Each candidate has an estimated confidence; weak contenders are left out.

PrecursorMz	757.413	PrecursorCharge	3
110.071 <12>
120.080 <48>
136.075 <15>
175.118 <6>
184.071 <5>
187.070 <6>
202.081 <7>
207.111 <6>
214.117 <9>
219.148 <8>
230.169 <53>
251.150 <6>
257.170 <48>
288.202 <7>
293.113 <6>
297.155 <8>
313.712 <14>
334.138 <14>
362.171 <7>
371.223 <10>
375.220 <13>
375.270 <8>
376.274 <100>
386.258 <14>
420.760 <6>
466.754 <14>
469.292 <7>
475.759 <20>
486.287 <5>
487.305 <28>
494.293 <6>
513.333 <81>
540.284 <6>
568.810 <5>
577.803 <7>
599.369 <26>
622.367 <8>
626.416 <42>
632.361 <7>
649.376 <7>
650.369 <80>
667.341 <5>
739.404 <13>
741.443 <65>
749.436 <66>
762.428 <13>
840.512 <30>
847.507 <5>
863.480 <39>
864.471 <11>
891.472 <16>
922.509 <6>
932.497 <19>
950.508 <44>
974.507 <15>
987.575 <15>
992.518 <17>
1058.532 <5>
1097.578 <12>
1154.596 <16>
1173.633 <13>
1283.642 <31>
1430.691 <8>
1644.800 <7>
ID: [TMT6plex]-GVTYVNSFGEFVDLHK[TMT6plex] 0.99
Mods: a TMT 6/10/11-plex tag on the N-terminus and a TMT 6/10/11-plex tag on K16 | Formula: C100[13C]8H162N22[15N]2O29 | Monoisotopic mass: 2269.2149 Da | Matched intensity: 80% | Backbone bonds with an ion: 15 of 15 | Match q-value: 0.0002 | Species: Mus musculus | Neutral mass: 2269.217 Da
What each peak is:
110.071	immonium H
120.080	immonium F
136.075	immonium Y
184.071	NS-18 internal
187.070	GE internal
202.081	NS internal
214.117	VN internal
230.169	tag ion
251.150	LH internal
257.170	y2(2+)
313.712	y3(2+)
334.138	FGE internal
362.171	FVD internal
371.223	y4(2+)
376.274	y1
386.258	b2
420.760	y5(2+)
469.292	b3-18
487.305	b3
494.293	y6(2+)
513.333	y2
626.416	y3
632.361	b4-18
650.369	b4
741.443	y4
749.436	b5
840.512	y5
863.480	b6
922.509	a7
932.497	b7-18
950.508	b7
987.575	y6
992.518	y15(2+)
1097.578	b8
1154.596	b9
1173.633	y8
1283.642	b10
1644.800	b13

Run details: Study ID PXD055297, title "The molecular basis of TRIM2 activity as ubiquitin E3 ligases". Species in the dataset: Homo sapiens and Mus musculus. The study identifies ubiquitination substrates of the E3 ligase TRIM2 with ubiquitin-specific proximity labelling and TMT proteomics in transfected HEK293-T cells, maps TMEM106B ubiquitination sites and interactors, and profiles the full proteome of wild type versus TRIM2/TRIM3 double knockout mouse stem cell-derived neurons. Sample conditions: method: TMT isobaric labelling, high pH reversed-phase fractionation, nanoLC-MS/MS DDA; fraction: fraction 3. The protease used was trypsin. Ion dissociation was performed by HCD.